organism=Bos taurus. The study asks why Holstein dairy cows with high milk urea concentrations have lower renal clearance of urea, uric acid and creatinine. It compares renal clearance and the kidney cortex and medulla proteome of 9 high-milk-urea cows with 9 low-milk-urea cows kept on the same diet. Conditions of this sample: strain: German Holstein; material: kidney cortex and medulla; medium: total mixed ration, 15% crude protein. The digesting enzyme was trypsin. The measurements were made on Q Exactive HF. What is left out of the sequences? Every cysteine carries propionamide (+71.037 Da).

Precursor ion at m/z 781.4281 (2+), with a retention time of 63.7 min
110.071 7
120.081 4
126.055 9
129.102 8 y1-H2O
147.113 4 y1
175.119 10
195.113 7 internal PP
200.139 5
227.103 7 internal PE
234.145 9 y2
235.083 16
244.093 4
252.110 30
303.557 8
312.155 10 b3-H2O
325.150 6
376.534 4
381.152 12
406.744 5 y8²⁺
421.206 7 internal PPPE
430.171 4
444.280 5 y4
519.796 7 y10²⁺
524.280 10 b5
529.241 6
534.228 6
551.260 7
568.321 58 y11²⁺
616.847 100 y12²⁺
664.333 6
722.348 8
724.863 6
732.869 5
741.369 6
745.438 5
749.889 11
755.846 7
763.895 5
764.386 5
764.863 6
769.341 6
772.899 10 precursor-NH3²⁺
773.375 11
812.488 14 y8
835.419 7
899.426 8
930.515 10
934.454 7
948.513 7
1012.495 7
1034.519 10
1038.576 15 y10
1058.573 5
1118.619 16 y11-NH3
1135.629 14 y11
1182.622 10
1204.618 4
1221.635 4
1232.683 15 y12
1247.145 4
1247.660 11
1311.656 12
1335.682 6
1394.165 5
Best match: DTIPPPEPALSPLSK
Chance of being right: 99%
Runners-up: none
Modified residues: none | Precursor mass error: +1.1 ppm | Explained intensity: 49% | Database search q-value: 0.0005 | Organism: Bos taurus | Residues whose order the peaks leave open: D1-I3, P6-E7, P8-S11, P12-L13
Likely interfering peptide: NHEGLLLM(+15.99)DTTFR/2 at m/z 781.88, with y1 175.119, b2 252.110, b3 381.152, b5 551.260, y7 899.426, y10 1182.622, y11 1311.656